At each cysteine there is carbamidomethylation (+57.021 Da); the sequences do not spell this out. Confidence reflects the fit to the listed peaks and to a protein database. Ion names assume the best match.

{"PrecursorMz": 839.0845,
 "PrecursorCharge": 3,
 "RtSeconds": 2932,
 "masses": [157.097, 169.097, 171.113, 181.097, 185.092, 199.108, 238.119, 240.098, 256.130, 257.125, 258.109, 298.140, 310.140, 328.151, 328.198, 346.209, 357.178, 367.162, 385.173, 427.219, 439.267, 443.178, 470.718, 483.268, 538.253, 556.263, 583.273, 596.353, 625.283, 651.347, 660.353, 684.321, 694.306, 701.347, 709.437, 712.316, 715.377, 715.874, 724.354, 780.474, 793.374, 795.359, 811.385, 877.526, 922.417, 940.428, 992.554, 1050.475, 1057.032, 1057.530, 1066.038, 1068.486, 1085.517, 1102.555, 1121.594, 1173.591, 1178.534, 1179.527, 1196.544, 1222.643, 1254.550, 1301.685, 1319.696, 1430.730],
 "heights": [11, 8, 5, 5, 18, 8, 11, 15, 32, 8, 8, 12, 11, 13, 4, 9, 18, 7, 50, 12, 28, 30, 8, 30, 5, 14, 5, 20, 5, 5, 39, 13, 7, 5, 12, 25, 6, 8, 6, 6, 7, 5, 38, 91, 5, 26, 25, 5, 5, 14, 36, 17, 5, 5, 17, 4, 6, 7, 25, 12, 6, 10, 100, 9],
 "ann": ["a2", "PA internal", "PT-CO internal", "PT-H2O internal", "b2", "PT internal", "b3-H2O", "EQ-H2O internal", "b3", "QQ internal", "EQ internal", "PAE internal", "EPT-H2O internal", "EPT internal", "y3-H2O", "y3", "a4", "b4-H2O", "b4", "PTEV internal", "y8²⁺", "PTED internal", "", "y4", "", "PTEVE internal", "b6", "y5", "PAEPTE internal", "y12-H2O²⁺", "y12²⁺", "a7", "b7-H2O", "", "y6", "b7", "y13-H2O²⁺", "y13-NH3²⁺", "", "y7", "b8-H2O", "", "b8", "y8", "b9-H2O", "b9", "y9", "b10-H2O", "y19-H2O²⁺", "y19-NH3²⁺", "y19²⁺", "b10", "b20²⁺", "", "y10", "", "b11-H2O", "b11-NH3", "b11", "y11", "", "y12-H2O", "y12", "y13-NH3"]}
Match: SPAEPTEVEQQPTEDPALLHQAK
Posterior probability: 70%
Alternative assignments: PSAEPTEVEQQPTEDPALLHQAK (prob. 25%)
The order of two neighbouring residues is in doubt.
Neutral mass: 2514.232 Da

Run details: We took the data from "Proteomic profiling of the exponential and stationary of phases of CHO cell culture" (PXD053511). Derived from Cricetulus griseus. Experimental condition: strain: CHO-K1GS (non-antibody producing); material: cell pellet; medium: CD FortiCHO with 4 mM L-glutamine; treatment: cycloheximide before harvest; dose: 100 µg/ml for 5 min; time: 96 h (exponential phase). Enzymatic digestion was performed using trypsin. The mass spectrometer used was Orbitrap Eclipse, with HCD as the fragmentation method.